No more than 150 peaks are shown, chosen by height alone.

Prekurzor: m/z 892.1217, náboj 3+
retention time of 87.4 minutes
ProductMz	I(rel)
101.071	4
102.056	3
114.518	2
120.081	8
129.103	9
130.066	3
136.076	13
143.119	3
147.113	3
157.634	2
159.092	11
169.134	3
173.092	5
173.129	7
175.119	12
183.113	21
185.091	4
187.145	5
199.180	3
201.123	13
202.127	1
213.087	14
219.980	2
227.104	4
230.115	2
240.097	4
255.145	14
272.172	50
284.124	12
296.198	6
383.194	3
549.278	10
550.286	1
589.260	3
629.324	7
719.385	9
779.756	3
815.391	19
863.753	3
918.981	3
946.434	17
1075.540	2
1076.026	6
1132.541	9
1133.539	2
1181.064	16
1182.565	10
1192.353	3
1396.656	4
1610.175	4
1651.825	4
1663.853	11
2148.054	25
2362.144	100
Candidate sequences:
  VTLPDAVEADRIFSTLMGEEVEPR (probable, 90%)
Molecular formula: C116H188N30O40S | Share of listed intensity explained: 49% | Backbone bonds with an ion: 9 of 23 | Protein match: DNA gyrase subunit B (gyrB, A0AA87NLT6) | Residues: 600-623 | Residues whose order the peaks leave open: V1-T2, D5-D10, R11-L16, G18-E19, E20-E22
Peak labels:
102.056 → imm E
120.081 → imm F
173.129 → a2
175.119 → y1
183.113 → b2-H2O
185.091 → int PD-CO
201.123 → b2
202.127 → b2+i
213.087 → int PD
227.104 → int EP
255.145 → y2-NH3
272.172 → y2
284.124 → int PDA
296.198 → b3-H2O
383.194 → int PDAV
629.324 → y5
815.391 → y7
946.434 → y8
1132.541 → y20²⁺
1181.064 → y21²⁺
1663.853 → y14

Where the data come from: Recorded for this sample: material: cell pellet. The protease used was trypsin. Mass spectrometer: Q Exactive.